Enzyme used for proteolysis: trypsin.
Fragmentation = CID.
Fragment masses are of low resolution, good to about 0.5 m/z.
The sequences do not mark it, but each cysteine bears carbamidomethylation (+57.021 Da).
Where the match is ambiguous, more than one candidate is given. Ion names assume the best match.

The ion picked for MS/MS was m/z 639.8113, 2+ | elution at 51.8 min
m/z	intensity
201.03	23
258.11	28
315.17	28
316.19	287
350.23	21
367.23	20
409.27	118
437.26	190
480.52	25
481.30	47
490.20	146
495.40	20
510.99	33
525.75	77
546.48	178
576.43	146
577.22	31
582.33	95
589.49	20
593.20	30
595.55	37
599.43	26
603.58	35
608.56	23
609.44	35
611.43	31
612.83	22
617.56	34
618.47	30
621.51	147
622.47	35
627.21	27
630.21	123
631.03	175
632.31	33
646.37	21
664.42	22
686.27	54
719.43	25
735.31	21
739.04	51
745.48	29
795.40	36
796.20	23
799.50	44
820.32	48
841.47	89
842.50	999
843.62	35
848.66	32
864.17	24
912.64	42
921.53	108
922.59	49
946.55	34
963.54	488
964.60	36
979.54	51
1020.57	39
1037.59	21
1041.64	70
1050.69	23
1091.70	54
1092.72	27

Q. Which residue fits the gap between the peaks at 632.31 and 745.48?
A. The interval measures 113.17 and matches leucine or isoleucine (L/I), residue mass 113.08.

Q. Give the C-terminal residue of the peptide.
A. Arginine (R).

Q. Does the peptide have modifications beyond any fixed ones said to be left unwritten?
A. Yes. Mods: a heavy SILAC label on R11.

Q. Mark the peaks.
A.
316.19 → y2 +MR(+10)
632.31 → y5 +NSD
745.48 → y6 +I
842.50 → y7 +P
979.54 → y8 +H
490.20 → y8++
1050.69 → y9 +A
582.33 → y10++ +I
437.26 → b4
963.54 → b9
946.55 → b9-NH3
409.27 → a4
631.03 → precursor-H2O++
843.62 → y7 iso1
964.60 → b9 iso1

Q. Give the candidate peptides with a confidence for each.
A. DIAHPINSDMR(+10) (99%)